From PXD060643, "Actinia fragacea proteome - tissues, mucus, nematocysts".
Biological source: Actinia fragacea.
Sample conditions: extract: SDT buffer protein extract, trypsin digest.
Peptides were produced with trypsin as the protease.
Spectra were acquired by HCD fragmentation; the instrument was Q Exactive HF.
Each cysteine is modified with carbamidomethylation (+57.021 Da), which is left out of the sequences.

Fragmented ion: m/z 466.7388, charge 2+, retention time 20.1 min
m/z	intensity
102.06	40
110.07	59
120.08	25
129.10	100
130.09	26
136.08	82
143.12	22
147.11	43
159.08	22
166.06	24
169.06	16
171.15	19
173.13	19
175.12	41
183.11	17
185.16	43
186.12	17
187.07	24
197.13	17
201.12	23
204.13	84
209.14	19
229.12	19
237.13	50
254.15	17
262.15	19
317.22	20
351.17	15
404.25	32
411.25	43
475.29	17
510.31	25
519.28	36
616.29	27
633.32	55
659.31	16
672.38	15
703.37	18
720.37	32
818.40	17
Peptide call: EGLNDSIGK (prob. 99%)
Modifications: none | Monoisotopic mass: 931.4611 Da | Error: +2.1 ppm | Explained intensity: 43% | Cleavages seen: 7 of 8 | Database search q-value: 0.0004 | Order not fixed by the main ion series: E1-G2
Marked peaks:
102.06	40	a1
110.07	59	unknown
120.08	25	unknown
129.10	100	y1-H2O
130.09	26	y1-NH3
136.08	82	unknown
143.12	22	unknown
147.11	43	y1
159.08	22	a2
166.06	24	unknown
169.06	16	b2-H2O
171.15	19	unknown
173.13	19	unknown
175.12	41	unknown
183.11	17	unknown
185.16	43	unknown
186.12	17	y2-H2O
187.07	24	b2
197.13	17	unknown
201.12	23	unknown
204.13	84	y2
209.14	19	unknown
229.12	19	unknown
237.13	50	unknown
254.15	17	unknown
262.15	19	unknown
317.22	20	y3
351.17	15	unknown
404.25	32	y4
411.25	43	unknown
475.29	17	unknown
510.31	25	unknown
519.28	36	y5
616.29	27	y6-NH3
633.32	55	y6
659.31	16	unknown
672.38	15	unknown
703.37	18	unknown
720.37	32	unknown
818.40	17	unknown